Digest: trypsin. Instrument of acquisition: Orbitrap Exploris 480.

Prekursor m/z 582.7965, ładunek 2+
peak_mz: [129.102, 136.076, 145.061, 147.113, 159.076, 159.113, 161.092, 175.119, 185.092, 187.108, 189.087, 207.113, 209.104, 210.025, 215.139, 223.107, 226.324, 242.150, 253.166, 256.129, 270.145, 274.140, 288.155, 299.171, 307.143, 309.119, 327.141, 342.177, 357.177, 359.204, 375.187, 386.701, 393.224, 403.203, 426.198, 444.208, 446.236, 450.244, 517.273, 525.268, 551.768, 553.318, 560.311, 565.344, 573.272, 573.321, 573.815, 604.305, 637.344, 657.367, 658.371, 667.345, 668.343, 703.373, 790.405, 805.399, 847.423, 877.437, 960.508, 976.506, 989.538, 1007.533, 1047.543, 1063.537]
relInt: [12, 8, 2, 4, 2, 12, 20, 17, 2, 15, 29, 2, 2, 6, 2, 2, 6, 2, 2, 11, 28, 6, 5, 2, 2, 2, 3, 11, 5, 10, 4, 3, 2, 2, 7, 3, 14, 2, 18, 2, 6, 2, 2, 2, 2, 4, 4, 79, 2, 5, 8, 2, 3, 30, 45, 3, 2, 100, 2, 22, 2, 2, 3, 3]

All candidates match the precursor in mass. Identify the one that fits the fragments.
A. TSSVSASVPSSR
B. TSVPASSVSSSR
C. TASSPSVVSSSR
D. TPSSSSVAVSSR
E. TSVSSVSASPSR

E; TSVSSVSASPSR. Matched b and y fragment ions: 8 for A, 6 for B, 3 for C, 2 for D and 13 for E.

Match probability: 99%
Peak annotations:
159.076,int. SA
159.113,int. SV-CO
161.092,a2
175.119,y1
185.092,int. SP
187.108,int. SV
189.087,b2
256.129,int. ASP
270.145,b3-H2O
274.140,int. SVS
288.155,b3
342.177,y3-NH3
357.177,b4-H2O
359.204,y3
375.187,b4
386.701,y8-H2O++
444.208,b5-H2O
446.236,y4
517.273,y5
604.305,y6
703.373,y7
790.405,y8
877.437,y9
976.506,y10
1063.537,y11